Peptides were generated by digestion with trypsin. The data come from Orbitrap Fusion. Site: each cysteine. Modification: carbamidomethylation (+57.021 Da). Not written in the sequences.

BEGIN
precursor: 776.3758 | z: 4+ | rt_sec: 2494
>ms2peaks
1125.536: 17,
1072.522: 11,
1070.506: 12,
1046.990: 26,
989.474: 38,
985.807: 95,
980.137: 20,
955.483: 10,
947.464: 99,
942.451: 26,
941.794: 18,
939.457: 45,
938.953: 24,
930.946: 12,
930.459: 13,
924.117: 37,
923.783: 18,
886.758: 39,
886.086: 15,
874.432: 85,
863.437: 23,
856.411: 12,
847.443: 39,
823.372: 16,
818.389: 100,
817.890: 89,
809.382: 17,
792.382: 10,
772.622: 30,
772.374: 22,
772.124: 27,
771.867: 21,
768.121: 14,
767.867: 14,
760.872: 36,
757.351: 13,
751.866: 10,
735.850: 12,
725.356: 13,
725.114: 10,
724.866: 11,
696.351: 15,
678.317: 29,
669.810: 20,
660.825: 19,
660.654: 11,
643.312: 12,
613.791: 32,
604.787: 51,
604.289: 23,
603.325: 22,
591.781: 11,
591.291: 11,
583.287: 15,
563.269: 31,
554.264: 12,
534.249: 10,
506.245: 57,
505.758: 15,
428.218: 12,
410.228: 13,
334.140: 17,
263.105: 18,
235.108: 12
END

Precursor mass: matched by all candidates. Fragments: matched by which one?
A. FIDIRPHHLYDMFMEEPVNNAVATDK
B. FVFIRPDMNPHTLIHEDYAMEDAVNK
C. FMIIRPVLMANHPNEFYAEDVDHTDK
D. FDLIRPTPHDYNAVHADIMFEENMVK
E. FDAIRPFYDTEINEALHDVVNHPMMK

E, that is, FDAIRPFYDTEINEALHDVVNHPMMK. Matches among the b and y ions: 1 for A, 1 for B, 1 for C, 4 for D and 30 for E.

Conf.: 99%
Explained peaks:
* 506.245 = y4
* 643.312 = y5
* 757.351 = y6
* 856.411 = y7
* 955.483 = y8
* 1070.506 = y9
* 604.289 = y10²⁺
* 660.825 = y11²⁺
* 696.351 = y12²⁺
* 760.872 = y13²⁺
* 817.890 = y14²⁺
* 874.432 = y15²⁺
* 583.287 = y15³⁺
* 938.953 = y16²⁺
* 989.474 = y17²⁺
* 1046.990 = y18²⁺
* 886.086 = y22³⁺
* 923.783 = y23³⁺
* 947.464 = y24³⁺
* 985.807 = y25³⁺
* 263.105 = b2
* 334.140 = b3
* 603.325 = b5
* 847.443 = b7
* 505.758 = b8²⁺
* 1125.536 = b9
* 563.269 = b9²⁺
* 613.791 = b10²⁺
* 678.317 = b11²⁺
* 942.451 = b24³⁺
* 751.866 = y13-H2O²⁺
* 809.382 = y14-NH3²⁺
* 554.264 = b9-H2O²⁺
* 604.787 = b10-H2O²⁺
* 669.810 = b11-NH3²⁺
* 939.457 = b16-H2O²⁺
* 235.108 = a2
* 771.867 = precursor-H2O⁴⁺
* 772.124 = precursor-NH3⁴⁺
* 772.374 = precursor-NH3⁴⁺+i
* 772.622 = precursor-NH3⁴⁺+2i
* 818.389 = y14²⁺+i
* 924.117 = y23³⁺+i